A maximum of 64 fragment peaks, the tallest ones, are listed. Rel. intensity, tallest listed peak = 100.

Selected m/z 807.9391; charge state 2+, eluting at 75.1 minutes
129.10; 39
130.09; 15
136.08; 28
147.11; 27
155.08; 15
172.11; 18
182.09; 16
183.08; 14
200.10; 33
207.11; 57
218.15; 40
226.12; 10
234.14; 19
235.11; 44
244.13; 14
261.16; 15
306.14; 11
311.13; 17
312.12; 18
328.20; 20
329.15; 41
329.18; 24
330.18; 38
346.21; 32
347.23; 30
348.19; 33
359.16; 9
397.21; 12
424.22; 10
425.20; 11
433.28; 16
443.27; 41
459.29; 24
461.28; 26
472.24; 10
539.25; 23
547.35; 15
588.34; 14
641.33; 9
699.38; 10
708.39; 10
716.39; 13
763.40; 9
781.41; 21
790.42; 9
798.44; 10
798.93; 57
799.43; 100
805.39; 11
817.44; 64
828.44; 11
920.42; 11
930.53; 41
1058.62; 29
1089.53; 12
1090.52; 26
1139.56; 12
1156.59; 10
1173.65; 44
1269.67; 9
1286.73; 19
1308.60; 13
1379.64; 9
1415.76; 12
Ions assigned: {"y1-18": 129.10, "y1-17": 130.09, "y1": 147.11, "a2": 172.11, "b2-18": 182.09, "b2-17": 183.08, "b2": 200.10, "y2": 218.15, "internal DK": 244.13, "b3-18": 311.13, "b3-17": 312.12, "y3-18": 328.20, "b3": 329.15, "y3-17": 329.18, "y3": 346.21, "internal TQE": 359.16, "b4-18": 424.22, "b4-17": 425.20, "y4": 459.29, "internal ITQE": 472.24, "b5-18": 539.25, "y5": 588.34, "y12^2": 708.39, "y6": 716.39, "b7-17": 781.41, "b7": 798.44, "prec-18^2": 798.93, "prec-17^2": 799.43, "y7": 817.44, "y8": 930.53, "y9": 1058.62, "b10-17": 1139.56, "b10": 1156.59, "y10": 1173.65, "b11": 1269.67, "y11": 1286.73}
Match: QAEIDKITQEIQAK (99%)
Modifications: none
Cleavages seen: 12 of 13
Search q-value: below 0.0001

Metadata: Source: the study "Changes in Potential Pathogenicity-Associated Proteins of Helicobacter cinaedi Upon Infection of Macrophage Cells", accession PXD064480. Taxon: Helicobacter cinaedi CCUG 18818 = ATCC BAA-847. Recorded for this sample: strain: ATCC BAA-847. Proteins were proteolysed with trypsin. Spectra from Q Exactive HF.